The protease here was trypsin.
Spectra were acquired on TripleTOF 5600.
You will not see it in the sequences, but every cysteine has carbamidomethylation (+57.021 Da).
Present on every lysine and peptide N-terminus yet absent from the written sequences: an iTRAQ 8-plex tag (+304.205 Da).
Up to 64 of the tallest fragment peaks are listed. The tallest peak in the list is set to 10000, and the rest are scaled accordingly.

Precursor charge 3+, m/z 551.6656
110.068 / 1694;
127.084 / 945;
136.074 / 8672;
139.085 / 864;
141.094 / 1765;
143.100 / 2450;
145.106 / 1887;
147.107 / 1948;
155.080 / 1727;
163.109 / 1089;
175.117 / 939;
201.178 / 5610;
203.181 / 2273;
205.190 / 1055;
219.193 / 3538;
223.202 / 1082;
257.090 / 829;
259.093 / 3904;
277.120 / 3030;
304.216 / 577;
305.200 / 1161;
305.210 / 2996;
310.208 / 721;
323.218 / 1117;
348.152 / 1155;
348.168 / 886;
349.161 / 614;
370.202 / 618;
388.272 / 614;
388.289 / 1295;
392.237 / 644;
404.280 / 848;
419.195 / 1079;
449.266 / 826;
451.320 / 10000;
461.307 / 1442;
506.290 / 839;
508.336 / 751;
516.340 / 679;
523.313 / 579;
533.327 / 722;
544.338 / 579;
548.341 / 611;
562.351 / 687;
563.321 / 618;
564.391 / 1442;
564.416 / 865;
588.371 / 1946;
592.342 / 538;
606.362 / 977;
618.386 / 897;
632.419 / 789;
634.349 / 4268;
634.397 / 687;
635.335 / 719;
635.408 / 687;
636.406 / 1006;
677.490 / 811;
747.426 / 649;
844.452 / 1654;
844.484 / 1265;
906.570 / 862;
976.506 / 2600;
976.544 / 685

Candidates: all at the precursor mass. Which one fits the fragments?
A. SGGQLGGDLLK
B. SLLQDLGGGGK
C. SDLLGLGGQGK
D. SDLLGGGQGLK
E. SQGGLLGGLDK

Answer: A
Matched ions (b and y): 10 for A, 3 for B, 4 for C, 3 for D and 5 for E.

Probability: 99%
Assigned peaks: y1 = 451.320, y2 = 564.391, y3 = 677.490, y6 = 906.570, b1 = 392.237, b2 = 449.266, b3 = 506.290, b4 = 634.349, b5 = 747.426, b8 = 976.506, b7-NH3 = 844.452